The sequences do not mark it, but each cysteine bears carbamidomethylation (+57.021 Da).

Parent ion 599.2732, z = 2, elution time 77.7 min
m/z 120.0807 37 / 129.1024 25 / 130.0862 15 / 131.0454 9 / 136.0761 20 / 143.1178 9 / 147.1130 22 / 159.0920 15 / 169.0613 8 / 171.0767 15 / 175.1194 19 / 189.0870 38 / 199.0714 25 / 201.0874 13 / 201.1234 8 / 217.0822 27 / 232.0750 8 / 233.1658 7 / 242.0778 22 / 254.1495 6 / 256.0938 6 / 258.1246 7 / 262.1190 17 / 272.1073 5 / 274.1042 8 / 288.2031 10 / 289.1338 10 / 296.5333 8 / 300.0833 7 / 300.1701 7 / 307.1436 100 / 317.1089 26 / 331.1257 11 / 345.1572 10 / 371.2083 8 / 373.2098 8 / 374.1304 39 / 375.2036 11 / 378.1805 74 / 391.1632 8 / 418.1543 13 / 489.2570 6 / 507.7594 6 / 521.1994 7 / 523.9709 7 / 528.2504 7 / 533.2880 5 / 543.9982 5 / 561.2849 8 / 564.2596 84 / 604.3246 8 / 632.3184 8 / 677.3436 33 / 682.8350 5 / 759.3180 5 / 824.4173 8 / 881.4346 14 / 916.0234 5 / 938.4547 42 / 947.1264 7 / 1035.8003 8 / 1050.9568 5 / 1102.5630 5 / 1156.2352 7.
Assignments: y1 at 147.1130, y2 at 307.1436, y3 at 378.1805, y4 at 564.2596, y5 at 677.3436, y6 at 824.4173, y7 at 881.4346, y8 at 938.4547, b1 at 131.0454, b3 at 317.1089, b4 at 374.1304, b5 at 521.1994, y1-H2O at 129.1024, y1-NH3 at 130.0862, y2-H2O at 289.1338, b2-H2O at 242.0778, internal-AC at 232.0750, internal-WA at 258.1246, internal-GGF at 262.1190, internal-IW at 300.1701, internal-IWA at 371.2083, internal-GGFI at 375.2036, internal-EGGF at 391.1632, internal-WAC at 418.1543, Imm-F at 120.0807, Imm-W at 159.0920
Top hit: (+43.01)-SEGGFIWACK
Reliability: 99%
PTMs: carbamylation on the N-terminus
Mass error: +2.8 ppm
Protein: Isocitrate dehydrogenase [NADP] cytoplasmic (IDH1, O75874)
Location: 261-270
Protein's organism: Homo sapiens
Neutral mass: 1196.532 Da
Order taken from the database: none

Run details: The origin of the sample is Homo sapiens. Sample details: clinical group: histologically normal; time: fetal; material: brain; extract: basic reversed-phase peptide fractionation; method: basic reversed-phase fractionation, LTQ Orbitrap Elite; fraction: 11. The sample was digested using trypsin. Fragmentation: HCD.